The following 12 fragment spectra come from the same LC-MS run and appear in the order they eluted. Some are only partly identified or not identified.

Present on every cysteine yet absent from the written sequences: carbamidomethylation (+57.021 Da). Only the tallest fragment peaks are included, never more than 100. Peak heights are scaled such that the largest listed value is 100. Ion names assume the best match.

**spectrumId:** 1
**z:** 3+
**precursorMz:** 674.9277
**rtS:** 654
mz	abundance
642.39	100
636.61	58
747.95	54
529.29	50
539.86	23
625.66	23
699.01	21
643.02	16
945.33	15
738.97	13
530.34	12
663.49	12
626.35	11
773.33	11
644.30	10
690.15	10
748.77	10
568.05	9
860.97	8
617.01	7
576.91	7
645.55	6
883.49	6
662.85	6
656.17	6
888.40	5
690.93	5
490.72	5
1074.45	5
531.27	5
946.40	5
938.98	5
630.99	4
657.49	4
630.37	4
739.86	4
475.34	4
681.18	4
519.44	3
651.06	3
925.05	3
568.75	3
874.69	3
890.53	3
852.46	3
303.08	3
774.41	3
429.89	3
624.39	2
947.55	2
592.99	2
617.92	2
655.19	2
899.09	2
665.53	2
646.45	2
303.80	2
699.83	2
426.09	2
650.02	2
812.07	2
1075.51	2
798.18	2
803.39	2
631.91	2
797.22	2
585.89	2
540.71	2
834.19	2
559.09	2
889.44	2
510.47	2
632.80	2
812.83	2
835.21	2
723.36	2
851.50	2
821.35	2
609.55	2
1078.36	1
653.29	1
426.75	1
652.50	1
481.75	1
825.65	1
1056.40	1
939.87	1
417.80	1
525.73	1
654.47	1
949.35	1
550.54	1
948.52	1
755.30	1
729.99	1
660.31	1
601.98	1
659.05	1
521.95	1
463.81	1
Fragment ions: 303.08 -> y2 | 426.09 -> b8-H3PO4++ | 475.34 -> b8++ | 490.72 -> b9-H3PO4++ | 519.44 -> b10-H3PO4++ | 529.29 -> y4 | 530.34 -> y4 M+1 | 539.86 -> b9++ | 568.05 -> b10++ | 576.91 -> b11-H3PO4++ | 625.66 -> b11++ | 642.39 -> parent-H3PO4+++ | 644.30 -> y5 | 690.15 -> b12++ | 699.01 -> b13-H3PO4++ | 738.97 -> b13-H2O++ | 747.95 -> b13++ | 773.33 -> y6 | 774.41 -> y6 M+1 | 812.07 -> b15-H3PO4++ | 860.97 -> b15++ | 883.49 -> y15++ | 888.40 -> y7 | 889.44 -> y7 M+1 | 899.09 -> y16-H3PO4++ | 925.05 -> b16++ | 945.33 -> y8 | 946.40 -> y8 M+1 | 1074.45 -> y9 | 1075.51 -> y9 M+1
Sequences that fit:
#1 KEGDHS(+79.97)SQEGDEDPEQR (possible, 55%)
#2 KEGDHSS(+79.97)QEGDEDPEQR (possible, 45%)
The peaks do not settle the modification site.
Source protein: Histidine-rich calcium-binding protein (Hrc, Q9WVE4); Protein positions: 522-538

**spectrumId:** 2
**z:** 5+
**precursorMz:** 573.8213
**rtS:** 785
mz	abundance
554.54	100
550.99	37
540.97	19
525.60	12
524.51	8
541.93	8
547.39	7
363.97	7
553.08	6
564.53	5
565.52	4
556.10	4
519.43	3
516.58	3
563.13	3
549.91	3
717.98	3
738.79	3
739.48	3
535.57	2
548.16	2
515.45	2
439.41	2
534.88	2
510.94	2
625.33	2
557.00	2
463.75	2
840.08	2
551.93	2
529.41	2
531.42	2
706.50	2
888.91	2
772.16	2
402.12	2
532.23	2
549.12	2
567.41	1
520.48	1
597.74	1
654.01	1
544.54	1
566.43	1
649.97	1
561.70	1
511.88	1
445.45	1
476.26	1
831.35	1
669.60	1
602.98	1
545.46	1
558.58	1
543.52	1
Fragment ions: 554.54 -> parent-H3PO4^5 | 717.98 -> b12-H3PO4++
Sequences that fit:
#1 DHEHKDDEDDS(+79.97)EEDYHHVPSHGR (probable, 85%)
Precursor mass error: +0.2 ppm; Source protein: Histidine-rich calcium-binding protein (Hrc, Q9WVE4); Protein positions: 366-388

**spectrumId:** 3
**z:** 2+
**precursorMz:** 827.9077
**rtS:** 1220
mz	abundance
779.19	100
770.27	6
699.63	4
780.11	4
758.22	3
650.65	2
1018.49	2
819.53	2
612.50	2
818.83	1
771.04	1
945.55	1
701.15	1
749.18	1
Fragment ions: 699.63 -> y13++ | 779.19 -> parent-H3PO4++ | 945.55 -> b10-H3PO4
Sequences that fit:
#1 (+42.01)-SQPGPKPAAS(+79.97)PRPSR (probable, 85%)
Precursor mass error: +1.2 ppm; Source protein: Calpastatin (Cast, P51125); Protein positions: 2-16

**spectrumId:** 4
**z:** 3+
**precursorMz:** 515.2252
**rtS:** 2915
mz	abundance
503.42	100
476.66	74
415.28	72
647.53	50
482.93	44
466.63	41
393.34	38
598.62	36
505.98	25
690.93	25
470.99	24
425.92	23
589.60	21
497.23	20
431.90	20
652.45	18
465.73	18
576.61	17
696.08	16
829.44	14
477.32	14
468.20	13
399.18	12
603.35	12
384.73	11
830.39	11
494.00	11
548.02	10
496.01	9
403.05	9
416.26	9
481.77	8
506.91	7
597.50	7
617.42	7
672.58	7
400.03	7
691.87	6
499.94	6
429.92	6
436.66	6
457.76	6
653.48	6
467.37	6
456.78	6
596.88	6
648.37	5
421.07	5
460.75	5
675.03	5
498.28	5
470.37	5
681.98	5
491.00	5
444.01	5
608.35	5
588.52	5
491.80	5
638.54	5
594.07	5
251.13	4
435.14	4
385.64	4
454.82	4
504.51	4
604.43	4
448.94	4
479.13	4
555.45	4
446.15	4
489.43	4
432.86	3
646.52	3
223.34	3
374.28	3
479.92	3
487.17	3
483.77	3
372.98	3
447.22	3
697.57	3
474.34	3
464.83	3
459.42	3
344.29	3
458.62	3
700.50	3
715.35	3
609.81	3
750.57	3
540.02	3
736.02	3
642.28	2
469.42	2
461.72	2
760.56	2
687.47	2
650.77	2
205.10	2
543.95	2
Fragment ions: 251.13 -> b2 | 415.28 -> y7++ | 466.63 -> y4 | 482.93 -> parent-H3PO4+++ | 548.02 -> y10-H3PO4++ | 598.62 -> y11-H3PO4++ | 603.35 -> y5 | 604.43 -> y5 M+1 | 647.53 -> y11++ | 690.93 -> y12++ | 829.44 -> y7
Sequences that fit:
#1 YSTS(+79.97)PVPEHFGSR (probable, 95%)
Precursor mass error: +2.2 ppm; Source protein: RelA-associated inhibitor (Ppp1r13l, Q5I1X5); Protein positions: 70-82

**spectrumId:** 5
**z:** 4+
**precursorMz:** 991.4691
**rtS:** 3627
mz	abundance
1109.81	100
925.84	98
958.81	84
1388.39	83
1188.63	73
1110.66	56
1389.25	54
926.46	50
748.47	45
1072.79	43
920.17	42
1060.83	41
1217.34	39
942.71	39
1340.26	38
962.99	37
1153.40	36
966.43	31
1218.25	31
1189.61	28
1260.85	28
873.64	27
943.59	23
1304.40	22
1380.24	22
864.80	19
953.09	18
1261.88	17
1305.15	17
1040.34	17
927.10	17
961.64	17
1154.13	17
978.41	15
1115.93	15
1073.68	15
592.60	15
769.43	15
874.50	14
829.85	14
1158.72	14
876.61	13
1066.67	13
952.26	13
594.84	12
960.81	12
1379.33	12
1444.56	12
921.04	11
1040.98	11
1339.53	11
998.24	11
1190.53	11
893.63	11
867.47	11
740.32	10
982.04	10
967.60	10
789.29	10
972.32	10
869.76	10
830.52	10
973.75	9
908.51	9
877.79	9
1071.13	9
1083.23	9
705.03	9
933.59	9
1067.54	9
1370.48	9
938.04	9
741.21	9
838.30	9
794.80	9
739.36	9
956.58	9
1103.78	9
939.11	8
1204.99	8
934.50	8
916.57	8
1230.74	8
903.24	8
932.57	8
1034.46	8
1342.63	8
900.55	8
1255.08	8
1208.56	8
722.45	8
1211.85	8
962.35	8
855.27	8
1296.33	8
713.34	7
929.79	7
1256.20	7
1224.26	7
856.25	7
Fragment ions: 594.84 -> b11++ | 722.45 -> b14++ | 748.47 -> b7 | 873.64 -> b18++ | 925.84 -> y18++ or y29+++ | 932.57 -> b9 | 942.71 -> y9 | 943.59 -> y9 M+1 | 1072.79 -> y33+++ | 1109.81 -> y22++ | 1153.40 -> y23++ | 1188.63 -> b11 or y24++ | 1211.85 -> y26-H3PO4++ | 1217.34 -> y25++ | 1255.08 -> y27-H3PO4++ | 1260.85 -> y26++ | 1304.40 -> y27++ | 1388.39 -> y29++
Sequences that fit:
#1 KSSSTQEPSQQPASSGASPLSAS(+79.97)EGPESPGSSRPSVAGLR (possible, 50%)
#2 KSSSTQEPSQQPASSGASPLSASEGPES(+79.97)PGSSRPSVAGLR (unlikely, 35%)
#3 KSSSTQEPSQQPASSGASPLS(+79.97)ASEGPESPGSSRPSVAGLR (unlikely, 5%)
The peaks do not settle the modification site.
Source protein: ENH isoform 1e (Pdlim5, D9J302); Protein positions: 328-367

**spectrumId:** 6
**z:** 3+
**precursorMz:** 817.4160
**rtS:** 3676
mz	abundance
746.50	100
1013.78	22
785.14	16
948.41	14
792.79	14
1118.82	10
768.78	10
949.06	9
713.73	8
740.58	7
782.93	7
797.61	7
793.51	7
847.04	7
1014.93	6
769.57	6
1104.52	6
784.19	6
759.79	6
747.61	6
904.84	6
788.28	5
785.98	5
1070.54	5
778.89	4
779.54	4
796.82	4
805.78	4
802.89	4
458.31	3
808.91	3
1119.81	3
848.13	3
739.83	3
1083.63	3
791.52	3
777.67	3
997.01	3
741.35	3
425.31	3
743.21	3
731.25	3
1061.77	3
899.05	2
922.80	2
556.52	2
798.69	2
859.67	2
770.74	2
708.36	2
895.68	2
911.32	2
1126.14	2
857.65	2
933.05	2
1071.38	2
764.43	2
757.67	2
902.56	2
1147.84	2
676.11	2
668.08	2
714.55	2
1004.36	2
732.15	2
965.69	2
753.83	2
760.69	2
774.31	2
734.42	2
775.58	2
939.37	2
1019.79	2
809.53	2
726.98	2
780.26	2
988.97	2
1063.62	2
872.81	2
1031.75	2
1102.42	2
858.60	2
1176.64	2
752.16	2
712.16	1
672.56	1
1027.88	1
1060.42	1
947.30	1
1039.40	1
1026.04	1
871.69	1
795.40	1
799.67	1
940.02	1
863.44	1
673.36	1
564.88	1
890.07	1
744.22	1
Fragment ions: 425.31 -> b4 | 746.50 -> y21+++ or y14++ | 768.78 -> b22+++ | 785.14 -> parent-H3PO4+++ | 797.61 -> y15++ | 847.04 -> y16++ | 899.05 -> y18-H3PO4++ | 948.41 -> y18++ | 1013.78 -> y19++ | 1118.82 -> y21++
Sequences that fit:
#1 VDPIMSDVTPTS(+79.97)PKKTSATAVPK (likely, 80%)
#2 VDPIMSDVTPT(+79.97)SPKKTSATAVPK (unlikely, 10%)
#3 VDPIMSDVT(+79.97)PTSPKKTSATAVPK (unlikely, 10%)
The peaks do not settle the modification site.
Source protein: Nascent polypeptide-associated complex subunit alpha, muscle-specific form (Naca, P70670); Protein positions: 811-833

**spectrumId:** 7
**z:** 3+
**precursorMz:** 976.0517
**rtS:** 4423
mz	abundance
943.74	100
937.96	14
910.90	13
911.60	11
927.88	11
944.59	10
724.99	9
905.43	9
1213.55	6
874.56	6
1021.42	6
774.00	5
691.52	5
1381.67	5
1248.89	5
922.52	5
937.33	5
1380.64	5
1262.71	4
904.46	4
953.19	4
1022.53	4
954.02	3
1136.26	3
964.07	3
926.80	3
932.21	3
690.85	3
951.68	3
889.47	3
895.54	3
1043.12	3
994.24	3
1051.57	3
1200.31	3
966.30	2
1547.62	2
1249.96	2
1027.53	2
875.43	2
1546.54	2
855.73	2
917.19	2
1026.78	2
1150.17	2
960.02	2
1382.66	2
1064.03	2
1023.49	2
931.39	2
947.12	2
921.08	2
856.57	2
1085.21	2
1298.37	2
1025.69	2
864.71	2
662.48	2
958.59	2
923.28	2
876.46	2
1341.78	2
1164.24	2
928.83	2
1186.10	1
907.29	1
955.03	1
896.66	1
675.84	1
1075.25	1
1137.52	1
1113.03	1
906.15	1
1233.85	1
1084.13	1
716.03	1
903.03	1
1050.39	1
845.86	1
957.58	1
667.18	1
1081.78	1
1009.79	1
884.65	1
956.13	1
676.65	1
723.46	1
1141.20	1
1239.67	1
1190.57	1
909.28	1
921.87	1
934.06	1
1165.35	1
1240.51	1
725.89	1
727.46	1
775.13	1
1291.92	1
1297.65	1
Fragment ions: 690.85 -> y12++ | 724.99 -> b14-H3PO4++ | 874.56 -> y8 | 875.43 -> y8 M+1 | 904.46 -> b17-H3PO4++ | 943.74 -> parent-H3PO4+++ | 1021.42 -> y9 | 1022.53 -> y9 M+1 | 1043.12 -> y18++ | 1150.17 -> y20++ | 1380.64 -> y12 | 1546.54 -> b14 | 1547.62 -> b14 M+1
Sequences that fit:
#1 M(+15.99)GQAGS(+79.97)TIS(+79.97)NSHAQPFDFPDDSQNAK (possible, 45%)
#2 M(+15.99)GQAGS(+79.97)TISNS(+79.97)HAQPFDFPDDSQNAK (unlikely, 25%)
#3 M(+15.99)GQAGST(+79.97)IS(+79.97)NSHAQPFDFPDDSQNAK (unlikely, 10%)
#4 M(+15.99)GQAGST(+79.97)ISNS(+79.97)HAQPFDFPDDSQNAK (unlikely, 5%)
The peaks do not settle the modification site.
Source protein: Gap junction alpha-1 protein (Gja1, P23242); Protein positions: 320-345

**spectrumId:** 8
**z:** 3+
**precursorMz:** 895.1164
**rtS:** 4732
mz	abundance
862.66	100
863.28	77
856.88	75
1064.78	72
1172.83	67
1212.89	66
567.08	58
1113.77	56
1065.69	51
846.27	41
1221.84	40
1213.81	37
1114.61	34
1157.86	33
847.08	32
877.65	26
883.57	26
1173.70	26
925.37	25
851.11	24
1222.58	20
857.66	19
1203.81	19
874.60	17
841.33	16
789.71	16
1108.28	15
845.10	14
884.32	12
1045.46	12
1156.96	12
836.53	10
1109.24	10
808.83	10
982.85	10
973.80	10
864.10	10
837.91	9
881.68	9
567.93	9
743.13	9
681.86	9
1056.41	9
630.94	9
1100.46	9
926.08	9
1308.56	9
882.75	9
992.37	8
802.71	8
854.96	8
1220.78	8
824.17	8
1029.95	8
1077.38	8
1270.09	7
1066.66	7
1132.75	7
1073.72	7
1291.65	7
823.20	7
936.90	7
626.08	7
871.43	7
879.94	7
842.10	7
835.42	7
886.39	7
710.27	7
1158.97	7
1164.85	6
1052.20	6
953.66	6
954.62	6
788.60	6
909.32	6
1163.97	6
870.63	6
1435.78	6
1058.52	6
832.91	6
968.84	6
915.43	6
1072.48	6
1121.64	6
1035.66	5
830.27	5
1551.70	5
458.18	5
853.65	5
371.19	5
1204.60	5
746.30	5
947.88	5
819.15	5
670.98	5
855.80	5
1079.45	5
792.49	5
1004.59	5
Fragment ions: 371.19 -> b3 | 458.18 -> b4 | 567.08 -> y11++ | 630.94 -> y12++ | 681.86 -> y13++ | 789.71 -> y15++ | 835.42 -> b7 | 846.27 -> y16++ | 862.66 -> parent-H3PO4+++ | 881.68 -> y17++ | 925.37 -> y18++ | 1029.95 -> b20-H3PO4++ | 1035.66 -> y10 | 1064.78 -> y21-H3PO4++ or y20++ | 1108.28 -> y22-H3PO4++ | 1113.77 -> y21++ | 1132.75 -> y11 | 1156.96 -> y22++ | 1172.83 -> y23-H3PO4++ | 1221.84 -> y23++ | 1551.70 -> b14
Sequences that fit:
#1 LQESPS(+79.97)LSALSETQPPSPARPSVPK (likely, 80%)
#2 LQES(+79.97)PSLSALSETQPPSPARPSVPK (unlikely, 15%)
The peaks do not settle the modification site.
Source protein: Striated muscle-specific serine/threonine-protein kinase (Speg, Q62407); Protein positions: 2166-2190

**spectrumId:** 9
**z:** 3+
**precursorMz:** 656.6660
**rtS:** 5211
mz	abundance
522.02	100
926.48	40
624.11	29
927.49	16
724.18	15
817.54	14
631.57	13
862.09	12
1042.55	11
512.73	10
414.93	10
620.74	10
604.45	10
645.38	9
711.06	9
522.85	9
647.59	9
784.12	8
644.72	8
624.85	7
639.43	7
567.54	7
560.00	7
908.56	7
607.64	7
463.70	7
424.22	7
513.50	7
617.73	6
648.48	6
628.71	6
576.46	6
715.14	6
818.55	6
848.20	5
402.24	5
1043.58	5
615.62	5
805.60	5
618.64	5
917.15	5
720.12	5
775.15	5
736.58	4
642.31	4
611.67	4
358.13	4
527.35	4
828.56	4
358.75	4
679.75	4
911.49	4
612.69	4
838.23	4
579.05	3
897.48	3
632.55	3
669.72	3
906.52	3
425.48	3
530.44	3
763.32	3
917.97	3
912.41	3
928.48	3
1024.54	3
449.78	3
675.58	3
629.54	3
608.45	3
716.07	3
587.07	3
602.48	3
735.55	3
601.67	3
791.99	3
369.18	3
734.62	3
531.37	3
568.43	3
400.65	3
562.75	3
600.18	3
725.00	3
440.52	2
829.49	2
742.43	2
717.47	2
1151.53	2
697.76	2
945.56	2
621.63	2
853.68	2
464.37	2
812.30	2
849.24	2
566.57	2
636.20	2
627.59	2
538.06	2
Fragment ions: 402.24 -> y4 | 414.93 -> b8-H3PO4++ | 424.22 -> b4-H3PO4 | 512.73 -> b9++ or y9-H2O++ | 522.02 -> y9++ | 527.35 -> b10-H3PO4++ | 620.74 -> b11-H3PO4++ | 624.11 -> parent-H3PO4+++ | 631.57 -> y6 | 632.55 -> y6 M+1 | 711.06 -> b12-H2O++ | 724.18 -> y13++ | 784.12 -> b13++ | 817.54 -> y7 | 818.55 -> y7 M+1 | 862.09 -> b15++ | 926.48 -> b8 | 927.49 -> b8 M+1 | 945.56 -> y8 | 1042.55 -> y9 | 1043.58 -> y9 M+1 | 1151.53 -> b10
Sequences that fit:
#1 RTPS(+79.97)PPPLPQWTQGVAR (likely, 65%)
#2 RT(+79.97)PSPPPLPQWTQGVAR (unlikely, 35%)
The peaks do not settle the modification site.
Source protein: Proline rich basic protein 1 (Prob1, A0A087WR45); Protein positions: 448-464

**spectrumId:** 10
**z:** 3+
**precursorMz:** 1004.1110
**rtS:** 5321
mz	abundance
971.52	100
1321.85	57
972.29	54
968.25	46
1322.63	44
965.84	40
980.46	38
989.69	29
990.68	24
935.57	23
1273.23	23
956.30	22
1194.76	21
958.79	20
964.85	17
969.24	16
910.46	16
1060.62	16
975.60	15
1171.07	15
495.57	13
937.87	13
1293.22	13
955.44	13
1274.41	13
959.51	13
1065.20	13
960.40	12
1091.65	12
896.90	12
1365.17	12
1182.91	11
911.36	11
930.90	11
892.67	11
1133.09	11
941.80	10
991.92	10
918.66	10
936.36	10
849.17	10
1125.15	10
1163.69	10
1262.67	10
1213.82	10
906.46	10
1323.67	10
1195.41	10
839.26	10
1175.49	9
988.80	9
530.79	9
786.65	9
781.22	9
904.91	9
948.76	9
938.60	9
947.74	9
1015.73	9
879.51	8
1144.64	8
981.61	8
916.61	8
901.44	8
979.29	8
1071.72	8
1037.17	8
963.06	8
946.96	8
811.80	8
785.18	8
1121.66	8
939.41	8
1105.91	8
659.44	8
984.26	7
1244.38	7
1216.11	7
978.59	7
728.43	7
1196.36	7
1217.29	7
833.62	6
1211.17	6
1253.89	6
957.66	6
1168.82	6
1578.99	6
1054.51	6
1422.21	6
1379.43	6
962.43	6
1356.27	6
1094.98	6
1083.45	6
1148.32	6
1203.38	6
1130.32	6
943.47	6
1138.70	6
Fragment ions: 530.79 -> y10++ | 659.44 -> y13++ | 918.66 -> b18++ | 946.96 -> y18++ | 962.43 -> b20-H3PO4++ | 971.52 -> parent-H3PO4+++ | 980.46 -> y28+++ | 1060.62 -> y10 | 1121.66 -> b12-H3PO4 | 1144.64 -> y21++ | 1163.69 -> b24-H3PO4++ | 1175.49 -> y11 | 1195.41 -> y22++ or y23-H3PO4++ | 1244.38 -> y23++ | 1273.23 -> y24++ | 1321.85 -> y25++ or b26++ | 1365.17 -> y26++
Sequences that fit:
#1 APLSPGVTT(+79.97)TLTDDEDAADAPGTFSMGHR (unlikely, 35%)
#2 APLSPGVT(+79.97)TTLTDDEDAADAPGTFSMGHR (unlikely, 25%)
#3 APLSPGVTTT(+79.97)LTDDEDAADAPGTFSMGHR (unlikely, 20%)
#4 APLSPGVTTTLT(+79.97)DDEDAADAPGTFSMGHR (unlikely, 15%)
The peaks do not settle the modification site.
Source protein: Coiled-coil domain-containing protein 9B (Ccdc9b, A3KGF9); Protein positions: 135-163

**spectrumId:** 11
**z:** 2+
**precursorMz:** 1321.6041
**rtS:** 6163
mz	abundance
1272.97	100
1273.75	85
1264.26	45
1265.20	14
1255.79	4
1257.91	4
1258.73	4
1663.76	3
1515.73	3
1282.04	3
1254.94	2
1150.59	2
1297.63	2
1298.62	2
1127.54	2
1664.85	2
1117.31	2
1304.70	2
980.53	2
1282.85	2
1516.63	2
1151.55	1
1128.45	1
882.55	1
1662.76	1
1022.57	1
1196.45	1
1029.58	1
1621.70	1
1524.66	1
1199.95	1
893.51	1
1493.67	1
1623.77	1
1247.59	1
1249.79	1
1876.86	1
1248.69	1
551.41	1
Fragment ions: 882.55 -> b9-H3PO4 | 893.51 -> y7 | 1029.58 -> b10-H3PO4 | 1127.54 -> b10 | 1128.45 -> b10 M+1 | 1150.59 -> y9 | 1151.55 -> y9 M+1 | 1247.59 -> b12-H3PO4 | 1248.69 -> b12-H3PO4 M+1 | 1272.97 -> parent-H3PO4++ | 1297.63 -> y10 | 1298.62 -> y10 M+1 | 1515.73 -> y12 | 1516.63 -> y12 M+1 | 1621.70 -> b14
Sequences that fit:
#1 RIEGGSS(+79.97)NVFSMFEQTQIQEFK (possible, 45%)
#2 RIEGGS(+79.97)SNVFSMFEQTQIQEFK (possible, 45%)
The peaks do not settle the modification site.

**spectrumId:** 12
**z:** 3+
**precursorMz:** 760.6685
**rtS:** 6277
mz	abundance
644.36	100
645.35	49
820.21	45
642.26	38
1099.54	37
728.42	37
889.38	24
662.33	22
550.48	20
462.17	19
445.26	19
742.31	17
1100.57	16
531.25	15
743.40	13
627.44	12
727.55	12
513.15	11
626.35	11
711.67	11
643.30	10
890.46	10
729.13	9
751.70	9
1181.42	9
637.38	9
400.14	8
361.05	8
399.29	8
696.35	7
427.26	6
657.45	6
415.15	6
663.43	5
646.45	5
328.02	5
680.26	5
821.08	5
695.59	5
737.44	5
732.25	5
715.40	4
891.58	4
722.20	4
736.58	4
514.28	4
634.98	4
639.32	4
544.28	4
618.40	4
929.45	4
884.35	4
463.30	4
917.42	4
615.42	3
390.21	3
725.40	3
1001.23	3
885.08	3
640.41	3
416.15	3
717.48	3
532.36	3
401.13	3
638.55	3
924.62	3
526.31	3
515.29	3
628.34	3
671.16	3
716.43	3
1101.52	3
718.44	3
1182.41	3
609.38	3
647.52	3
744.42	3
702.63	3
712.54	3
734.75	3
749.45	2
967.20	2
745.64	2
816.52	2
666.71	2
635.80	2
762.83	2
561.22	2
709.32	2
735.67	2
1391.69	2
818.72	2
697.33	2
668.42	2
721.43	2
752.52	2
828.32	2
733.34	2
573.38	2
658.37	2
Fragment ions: 415.15 -> b4-H3PO4 | 445.26 -> y8++ | 513.15 -> b4 | 514.28 -> b4 M+1 | 544.28 -> b5-H3PO4 | 550.48 -> y10++ | 642.26 -> b5 | 643.30 -> b5 M+1 | 728.42 -> parent-H3PO4+++ | 820.21 -> y15++ | 889.38 -> y8 | 890.46 -> y8 M+1 | 917.42 -> b17-H3PO4++ | 1099.54 -> y10 | 1100.57 -> y10 M+1 | 1181.42 -> b10 | 1182.41 -> b10 M+1 | 1391.69 -> b12
Sequences that fit:
#1 (-17.03)-QS(+79.97)SFEIPDDVPLPAGWEMAK (possible, 60%)
#2 (-17.03)-QSS(+79.97)FEIPDDVPLPAGWEMAK (unlikely, 30%)
The peaks do not settle the modification site.
Source protein: Transcriptional coactivator YAP1 (Yap1, P46938); Protein positions: 147-166

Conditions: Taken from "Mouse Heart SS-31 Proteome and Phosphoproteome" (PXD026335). This sample is of Mus musculus origin. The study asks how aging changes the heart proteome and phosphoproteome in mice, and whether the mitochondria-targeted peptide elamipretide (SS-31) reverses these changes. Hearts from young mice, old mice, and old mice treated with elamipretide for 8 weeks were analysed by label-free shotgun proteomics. Sample details: material: heart; extract: phosphopeptide enrichment (Fe-IMAC); method: LTQ Orbitrap Velos, CID ion trap MS/MS. Digestion of the proteins employed trypsin. Fragmented using CID. The fragment scans are low resolution (about ±0.5 m/z).